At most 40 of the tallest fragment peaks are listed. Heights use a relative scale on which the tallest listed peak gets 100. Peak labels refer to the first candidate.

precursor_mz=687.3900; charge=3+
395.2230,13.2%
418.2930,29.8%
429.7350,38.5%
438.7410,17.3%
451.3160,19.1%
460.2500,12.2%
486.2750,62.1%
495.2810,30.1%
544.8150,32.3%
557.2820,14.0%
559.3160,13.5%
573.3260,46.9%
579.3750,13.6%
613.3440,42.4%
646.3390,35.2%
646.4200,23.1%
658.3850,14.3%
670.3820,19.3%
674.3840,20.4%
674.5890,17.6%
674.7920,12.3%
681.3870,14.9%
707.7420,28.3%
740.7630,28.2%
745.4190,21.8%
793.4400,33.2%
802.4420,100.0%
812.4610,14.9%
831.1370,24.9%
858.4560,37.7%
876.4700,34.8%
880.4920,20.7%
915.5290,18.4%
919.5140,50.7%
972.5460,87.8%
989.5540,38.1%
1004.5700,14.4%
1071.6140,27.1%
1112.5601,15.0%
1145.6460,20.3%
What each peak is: y4 (460.2500), y5 (559.3160), y7 (745.4190), y8 (802.4420), y9 (915.5290), y10 (972.5460), y11 (1071.6140), b6 (876.4700), b7 (989.5540), b9 (1145.6460), b6-H2O (858.4560), p-H2O 3+ (681.3870)
Putative IDs:
#1 (itraq8)-GNLEASLVGLGVSVVEGR	0.99
Modifications: an iTRAQ 8-plex tag on the N-terminus | Share of listed intensity explained: 37% | Backbone bonds with an ion: 8 of 17 | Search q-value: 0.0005 | Measured neutral mass: 2059.148 Da | Order not fixed by the main ion series: G1-S6, V12-S13, V15-R18

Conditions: Derived from Phaeodactylum tricornutum. Enzyme: trypsin. MS instrument: LTQ Orbitrap Velos.